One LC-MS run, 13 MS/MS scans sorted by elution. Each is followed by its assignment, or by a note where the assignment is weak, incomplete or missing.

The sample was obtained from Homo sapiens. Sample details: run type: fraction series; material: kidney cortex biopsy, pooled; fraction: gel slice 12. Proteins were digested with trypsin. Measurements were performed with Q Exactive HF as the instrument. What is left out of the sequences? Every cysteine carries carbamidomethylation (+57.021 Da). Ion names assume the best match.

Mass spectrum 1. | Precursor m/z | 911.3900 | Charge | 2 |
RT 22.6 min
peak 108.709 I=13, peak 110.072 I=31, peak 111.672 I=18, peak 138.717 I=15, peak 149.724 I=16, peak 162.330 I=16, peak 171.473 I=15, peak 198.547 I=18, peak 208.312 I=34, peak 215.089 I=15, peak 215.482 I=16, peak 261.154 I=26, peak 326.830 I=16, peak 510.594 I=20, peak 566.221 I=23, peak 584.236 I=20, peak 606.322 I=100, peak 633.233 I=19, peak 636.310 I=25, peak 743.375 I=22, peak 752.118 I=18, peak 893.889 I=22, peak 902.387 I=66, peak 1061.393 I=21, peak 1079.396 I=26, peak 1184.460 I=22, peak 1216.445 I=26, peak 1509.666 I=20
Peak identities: y2 (261.154); y5 (606.322); y6 (743.375); b5 (584.236); b9 (1079.396); b10 (1216.445); b5-H2O (566.221); b9-H2O (1061.393); p-H2O²⁺ (902.387); immonium H (110.072)
Leading candidate: (ac)-TDTSHHDQDHPTFNK
P(correct): 40%

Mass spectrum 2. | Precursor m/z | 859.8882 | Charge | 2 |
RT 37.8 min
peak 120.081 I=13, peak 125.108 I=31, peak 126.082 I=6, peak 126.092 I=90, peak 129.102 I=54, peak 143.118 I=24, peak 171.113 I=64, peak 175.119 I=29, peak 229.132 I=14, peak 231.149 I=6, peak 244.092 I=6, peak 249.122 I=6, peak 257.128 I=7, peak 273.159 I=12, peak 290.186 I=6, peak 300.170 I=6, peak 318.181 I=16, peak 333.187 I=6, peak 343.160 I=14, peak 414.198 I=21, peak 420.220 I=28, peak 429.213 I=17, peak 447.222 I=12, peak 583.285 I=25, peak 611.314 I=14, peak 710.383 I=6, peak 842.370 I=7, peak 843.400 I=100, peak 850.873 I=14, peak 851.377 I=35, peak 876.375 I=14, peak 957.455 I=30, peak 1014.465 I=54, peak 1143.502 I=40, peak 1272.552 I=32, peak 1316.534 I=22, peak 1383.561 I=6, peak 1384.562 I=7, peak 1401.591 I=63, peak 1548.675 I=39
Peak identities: y1 (175.119); y3 (333.187); y4 (420.220); y5 (583.285); y7 (843.400); y8 (957.455); y9 (1014.465); y10 (1143.502); y11 (1272.552); y12 (1401.591); y13 (1548.675); b1 (171.113); b2 (318.181); b3 (447.222); b7 (876.375); y2-NH3 (229.132); y12-NH3 (1384.562); b2-H2O (300.170); b3-H2O (429.213); a1 (143.118); a2 (290.186); p-H2O²⁺ (850.873); p-NH3²⁺ (851.377); immonium F (120.081)
Leading candidate: (ac)-KFEEEGNPYYSSAR
P(correct): 90%
Elemental formula: C76H107N19O27 | Matched intensity: 69% | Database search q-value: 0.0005 | Protein: Methylcrotonoyl-CoA carboxylase beta chain, mitochondrial (MCCC2, Q9HCC0) | Order not shown by the fragments: P8-Y9, S12-A13

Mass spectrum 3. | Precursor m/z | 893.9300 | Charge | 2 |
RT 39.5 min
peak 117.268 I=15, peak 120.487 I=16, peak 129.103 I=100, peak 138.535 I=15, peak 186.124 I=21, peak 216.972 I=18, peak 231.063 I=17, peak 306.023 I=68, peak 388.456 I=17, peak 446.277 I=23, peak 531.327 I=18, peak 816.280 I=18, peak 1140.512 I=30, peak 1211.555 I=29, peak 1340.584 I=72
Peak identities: y10 (1140.512); y11 (1211.555); y12 (1340.584); b4 (446.277)
Leading candidate: FGKLEASDEEVYTAAR with an M+1 precursor
P(correct): 60%

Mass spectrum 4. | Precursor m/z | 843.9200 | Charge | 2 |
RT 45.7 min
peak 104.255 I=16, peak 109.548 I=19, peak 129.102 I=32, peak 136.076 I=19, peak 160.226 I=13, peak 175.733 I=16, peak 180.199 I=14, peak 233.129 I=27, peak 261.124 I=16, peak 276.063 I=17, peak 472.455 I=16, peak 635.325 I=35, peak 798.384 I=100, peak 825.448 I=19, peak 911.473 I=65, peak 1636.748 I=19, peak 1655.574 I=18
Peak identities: y5 (635.325); y6 (798.384); y7 (911.473); a2 (129.102); internal PY-CO (233.129); internal PY (261.124); immonium Y (136.076)
Leading candidate: VGDDPYKLYAFNQR with an M+1 precursor
P(correct): 60%

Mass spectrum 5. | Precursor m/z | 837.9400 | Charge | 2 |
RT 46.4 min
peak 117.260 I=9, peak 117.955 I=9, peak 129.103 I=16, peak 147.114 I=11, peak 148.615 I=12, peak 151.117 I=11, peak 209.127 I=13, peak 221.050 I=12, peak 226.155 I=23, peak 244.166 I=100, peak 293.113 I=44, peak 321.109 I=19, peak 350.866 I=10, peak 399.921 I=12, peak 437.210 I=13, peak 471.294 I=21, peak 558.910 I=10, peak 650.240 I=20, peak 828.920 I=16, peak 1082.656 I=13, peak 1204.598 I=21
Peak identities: y1 (147.114); y2 (244.166); y4 (471.294); y10 (1082.656); b2 (321.109); b6 (650.240); b11 (1204.598); y1-H2O (129.103); y2-H2O (226.155); a2 (293.113); p-H2O²⁺ (828.920)
Leading candidate: (ac)-DYSGQGVVKLDVQPK
P(correct): 40%

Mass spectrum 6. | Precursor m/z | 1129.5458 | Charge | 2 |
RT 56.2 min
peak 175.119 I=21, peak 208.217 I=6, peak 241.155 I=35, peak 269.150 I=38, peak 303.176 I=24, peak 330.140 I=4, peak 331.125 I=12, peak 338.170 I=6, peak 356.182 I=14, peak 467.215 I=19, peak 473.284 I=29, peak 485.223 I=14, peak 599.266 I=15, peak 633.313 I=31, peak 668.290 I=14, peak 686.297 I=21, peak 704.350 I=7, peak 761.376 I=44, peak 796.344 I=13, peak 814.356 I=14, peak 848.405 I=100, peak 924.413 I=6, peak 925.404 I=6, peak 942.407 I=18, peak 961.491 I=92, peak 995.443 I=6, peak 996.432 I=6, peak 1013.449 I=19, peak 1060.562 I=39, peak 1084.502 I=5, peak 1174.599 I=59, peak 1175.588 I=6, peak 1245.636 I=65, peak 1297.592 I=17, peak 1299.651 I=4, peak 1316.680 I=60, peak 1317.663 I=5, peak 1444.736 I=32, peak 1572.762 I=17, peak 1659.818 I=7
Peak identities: y1 (175.119); y2 (303.176); y4 (473.284); y5 (633.313); y6 (704.350); y7 (761.376); y8 (848.405); y9 (961.491); y10 (1060.562); y11 (1174.599); y12 (1245.636); y13 (1316.680); y14 (1444.736); y16 (1659.818); b2 (269.150); b3 (356.182); b4 (485.223); b5 (599.266); b6 (686.297); b7 (814.356); b8 (942.407); b9 (1013.449); b10 (1084.502); b12 (1297.592); y13-NH3 (1299.651); b3-H2O (338.170); b4-H2O (467.215); b6-H2O (668.290); b7-H2O (796.344); b8-H2O (924.413); b9-H2O (995.443); b9-NH3 (996.432); a2 (241.155); internal NSQ (330.140); internal SEN (331.125)
Leading candidate: (+26)-ELSENSQQAANVLSGACGLQR
P(correct): 90%
Matched intensity: 96% | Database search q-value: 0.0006 | Protein: Acyl-coenzyme A synthetase ACSM2A, mitochondrial (ACSM2A, Q08AH3) | Order not shown by the fragments: E1-L2, G18-L19

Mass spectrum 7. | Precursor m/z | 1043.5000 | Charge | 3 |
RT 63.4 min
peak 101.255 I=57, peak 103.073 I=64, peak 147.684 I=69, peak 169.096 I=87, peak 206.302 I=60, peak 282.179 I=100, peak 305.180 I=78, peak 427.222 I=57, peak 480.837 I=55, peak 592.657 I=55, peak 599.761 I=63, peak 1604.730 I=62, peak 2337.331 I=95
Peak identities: y3 (305.180); b2 (169.096); b3 (282.179)
Leading candidate: APLAEEWDNMTM(ox)KELLDKLCWTESAK with an M+3 precursor
P(correct): 25%
Other contenders: APLAEEWDNM(ox)TMKELLDKLCWTESAK with an M+3 precursor [20%]; APLAEEWDNMTMKELLDKLCW(ox)TESAK with an M+3 precursor [5%]; APLAEEW(ox)DNMTMKELLDKLCWTESAK with an M+3 precursor [5%]

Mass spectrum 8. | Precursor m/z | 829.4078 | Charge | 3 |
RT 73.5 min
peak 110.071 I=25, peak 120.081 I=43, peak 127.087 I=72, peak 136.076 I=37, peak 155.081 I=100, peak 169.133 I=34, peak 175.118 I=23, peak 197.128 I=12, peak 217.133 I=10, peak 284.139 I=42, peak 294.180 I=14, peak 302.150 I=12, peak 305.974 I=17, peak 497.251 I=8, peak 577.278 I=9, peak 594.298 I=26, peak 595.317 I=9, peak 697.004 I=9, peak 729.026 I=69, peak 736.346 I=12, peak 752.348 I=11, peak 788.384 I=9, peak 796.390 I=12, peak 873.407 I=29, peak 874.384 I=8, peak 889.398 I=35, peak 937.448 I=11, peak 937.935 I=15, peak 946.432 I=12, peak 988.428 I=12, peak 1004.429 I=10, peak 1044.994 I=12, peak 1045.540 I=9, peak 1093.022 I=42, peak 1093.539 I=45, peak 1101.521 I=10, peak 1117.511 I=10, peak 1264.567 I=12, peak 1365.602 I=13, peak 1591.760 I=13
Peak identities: y1 (175.118); y5 (752.348); y6 (889.398); y7 (1004.429); y8 (1117.511); y12 (1591.760); y12²⁺ (796.390); y14²⁺ (946.432); y17²⁺ (1093.022); y17³⁺ (729.026); b2 (155.081); b3 (302.150); b6 (595.317); y14-H2O²⁺ (937.448); y14-NH3²⁺ (937.935); b3-H2O (284.139); a2 (127.087); internal PV-CO (169.133); internal PV (197.128); internal PPV (294.180); internal PVWN (497.251); internal PPVWN (594.298); immonium H (110.071); immonium F (120.081); immonium Y (136.076)
Leading candidate: GPFPPVWNPITYLDHNNFW(ox)R
P(correct): 40%
Other contenders: GPFPPVW(ox)NPITYLDHNNFWR [15%]; GPFPPVWNP(ox)ITYLDHNNFWR [10%]

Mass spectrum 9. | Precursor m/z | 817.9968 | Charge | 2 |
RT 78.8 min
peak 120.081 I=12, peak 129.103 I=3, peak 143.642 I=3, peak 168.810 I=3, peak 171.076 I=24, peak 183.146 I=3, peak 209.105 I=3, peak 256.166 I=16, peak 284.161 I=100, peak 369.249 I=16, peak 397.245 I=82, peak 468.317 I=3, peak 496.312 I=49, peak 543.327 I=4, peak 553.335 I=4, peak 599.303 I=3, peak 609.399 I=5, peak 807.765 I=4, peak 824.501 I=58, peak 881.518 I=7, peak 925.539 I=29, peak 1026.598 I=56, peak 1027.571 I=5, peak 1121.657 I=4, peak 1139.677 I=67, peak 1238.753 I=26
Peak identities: y5 (543.327); y8 (824.501); y9 (925.539); y10 (1026.598); y11 (1139.677); y12 (1238.753); b2 (171.076); b3 (284.161); b4 (397.245); b5 (496.312); b6 (609.399); y11-H2O (1121.657); a3 (256.166); a4 (369.249); a5 (468.317); internal PLASLA (553.335)
Leading candidate: (+26)-SGLLVLTTPLASLAPR
P(correct): 85%
Matched intensity: 92% | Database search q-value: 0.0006 | Protein: Bifunctional coenzyme A synthase (COASY, Q13057) | Order not shown by the fragments: S1-G2, P9-A11, S12-R16

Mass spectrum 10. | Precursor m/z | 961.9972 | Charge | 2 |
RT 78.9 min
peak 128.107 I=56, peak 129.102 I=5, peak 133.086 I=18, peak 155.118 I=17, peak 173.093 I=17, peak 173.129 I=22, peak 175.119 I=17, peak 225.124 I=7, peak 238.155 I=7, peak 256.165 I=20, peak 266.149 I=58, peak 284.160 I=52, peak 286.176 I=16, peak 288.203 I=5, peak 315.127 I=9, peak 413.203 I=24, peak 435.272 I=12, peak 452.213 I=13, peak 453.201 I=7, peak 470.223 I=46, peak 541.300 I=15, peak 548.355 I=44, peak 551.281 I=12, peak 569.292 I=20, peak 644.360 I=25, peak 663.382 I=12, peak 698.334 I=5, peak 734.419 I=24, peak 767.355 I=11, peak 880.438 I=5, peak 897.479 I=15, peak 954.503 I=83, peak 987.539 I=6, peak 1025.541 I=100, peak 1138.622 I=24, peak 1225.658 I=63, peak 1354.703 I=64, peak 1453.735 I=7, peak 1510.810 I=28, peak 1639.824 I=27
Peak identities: y1 (175.119); y2 (288.203); y3 (435.272); y4 (548.355); y5 (663.382); y6 (734.419); y7 (897.479); y8 (954.503); y9 (1025.541); y10 (1138.622); y11 (1225.658); y12 (1354.703); y15 (1639.824); b2 (284.160); b3 (413.203); b4 (470.223); b5 (569.292); b6 (698.334); b2-H2O (266.149); b4-H2O (452.213); b4-NH3 (453.201); b5-H2O (551.281); b7-H2O (767.355); b8-H2O (880.438); a1 (128.107); a2 (256.165); a5 (541.300); internal QEG (315.127)
Leading candidate: (ac)-IQEGVESLAGYADIFLR
P(correct): 75%

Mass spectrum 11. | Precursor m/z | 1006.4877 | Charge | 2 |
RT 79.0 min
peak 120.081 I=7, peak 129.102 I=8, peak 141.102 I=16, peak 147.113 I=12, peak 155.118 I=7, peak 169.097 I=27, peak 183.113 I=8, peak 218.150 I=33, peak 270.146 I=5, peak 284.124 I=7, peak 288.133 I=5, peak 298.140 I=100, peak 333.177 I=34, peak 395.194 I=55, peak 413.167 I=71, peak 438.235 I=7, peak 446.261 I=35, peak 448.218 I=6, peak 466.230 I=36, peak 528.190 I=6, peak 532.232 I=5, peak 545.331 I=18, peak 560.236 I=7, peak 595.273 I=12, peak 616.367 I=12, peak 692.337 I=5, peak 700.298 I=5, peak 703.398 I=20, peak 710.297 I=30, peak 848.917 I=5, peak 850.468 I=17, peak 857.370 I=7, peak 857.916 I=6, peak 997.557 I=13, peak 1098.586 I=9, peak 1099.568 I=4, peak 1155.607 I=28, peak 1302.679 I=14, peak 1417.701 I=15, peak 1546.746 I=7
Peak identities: y1 (147.113); y2 (218.150); y3 (333.177); y4 (446.261); y5 (545.331); y6 (616.367); y7 (703.398); y8 (850.468); y10 (1098.586); y11 (1155.607); y12 (1302.679); y13 (1417.701); y14 (1546.746); y16²⁺ (857.916); b2 (183.113); b3 (298.140); b4 (395.194); b5 (466.230); b6 (595.273); b7 (710.297); b8 (857.370); y1-H2O (129.102); y16-H2O²⁺ (848.917); b5-H2O (448.218); a2 (155.118); a3 (270.146); a5 (438.235); internal PA-CO (141.102); internal PA (169.097); internal DPA (284.124); internal DPAE (413.167); internal PAEDF (560.236); immonium F (120.081)
Leading candidate: (+26)-VGDPAEDFGTFFSAVIDAK
P(correct): 90%
Matched intensity: 94% | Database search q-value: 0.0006 | Protein: Delta-1-pyrroline-5-carboxylate dehydrogenase, mitochondrial (ALDH4A1, P30038) | Order not shown by the fragments: V1-G2, T10-F11

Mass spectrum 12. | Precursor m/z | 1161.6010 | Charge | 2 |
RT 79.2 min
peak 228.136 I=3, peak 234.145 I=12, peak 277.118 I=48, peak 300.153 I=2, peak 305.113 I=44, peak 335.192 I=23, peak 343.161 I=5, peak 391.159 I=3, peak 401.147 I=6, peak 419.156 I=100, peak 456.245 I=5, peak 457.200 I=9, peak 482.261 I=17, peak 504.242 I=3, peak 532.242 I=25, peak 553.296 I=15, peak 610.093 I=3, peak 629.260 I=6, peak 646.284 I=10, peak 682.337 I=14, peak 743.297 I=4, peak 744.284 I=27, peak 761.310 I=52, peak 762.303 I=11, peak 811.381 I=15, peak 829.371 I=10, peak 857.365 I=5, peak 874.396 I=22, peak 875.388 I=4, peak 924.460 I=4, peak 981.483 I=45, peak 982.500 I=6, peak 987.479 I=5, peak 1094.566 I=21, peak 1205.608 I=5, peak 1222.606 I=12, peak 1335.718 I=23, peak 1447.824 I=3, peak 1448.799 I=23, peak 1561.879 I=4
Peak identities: y2 (234.145); y3 (335.192); y4 (482.261); y5 (553.296); y6 (682.337); y7 (811.381); y8 (924.460); y9 (981.483); y10 (1094.566); y12 (1335.718); y13 (1448.799); y14 (1561.879); b2 (305.113); b3 (419.156); b4 (532.242); b5 (646.284); b6 (761.310); b7 (874.396); b8 (987.479); y11-NH3 (1205.608); b3-H2O (401.147); b5-NH3 (629.260); b6-H2O (743.297); b6-NH3 (744.284); b7-NH3 (857.365); a2 (277.118); a3 (391.159); a4 (504.242); internal NL (228.136); internal GIE (300.153); internal LND (343.161); internal LNDI (456.245)
Leading candidate: (+26)-DYNLNDILLQLGIEEAFTSK
P(correct): 80%

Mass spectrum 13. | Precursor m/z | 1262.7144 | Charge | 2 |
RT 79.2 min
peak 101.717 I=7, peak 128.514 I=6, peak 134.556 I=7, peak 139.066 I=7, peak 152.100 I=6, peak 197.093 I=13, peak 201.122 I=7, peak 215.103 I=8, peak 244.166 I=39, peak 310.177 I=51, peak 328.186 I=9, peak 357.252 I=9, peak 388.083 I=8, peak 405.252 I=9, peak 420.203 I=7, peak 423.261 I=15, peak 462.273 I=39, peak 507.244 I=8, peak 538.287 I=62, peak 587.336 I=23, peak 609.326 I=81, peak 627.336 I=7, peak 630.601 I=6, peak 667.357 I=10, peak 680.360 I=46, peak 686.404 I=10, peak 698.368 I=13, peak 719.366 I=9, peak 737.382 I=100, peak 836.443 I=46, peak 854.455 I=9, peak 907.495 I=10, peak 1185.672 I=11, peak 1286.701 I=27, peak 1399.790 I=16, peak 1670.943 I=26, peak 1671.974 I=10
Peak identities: y2 (244.166); y3 (357.252); y5 (587.336); y6 (686.404); y11 (1185.672); y12 (1286.701); y13 (1399.790); y16 (1670.943); b2 (215.103); b3 (328.186); b6 (627.336); b7 (698.368); b9 (854.455); b2-H2O (197.093); b3-H2O (310.177); b4-H2O (423.261); b5-H2O (538.287); b6-H2O (609.326); b7-H2O (680.360); b8-H2O (737.382); b9-H2O (836.443); b10-H2O (907.495); internal SL (201.122)
Leading candidate: (ac)-TALLDAAGVASLLTTAEVVVTEIPK
P(correct): 40%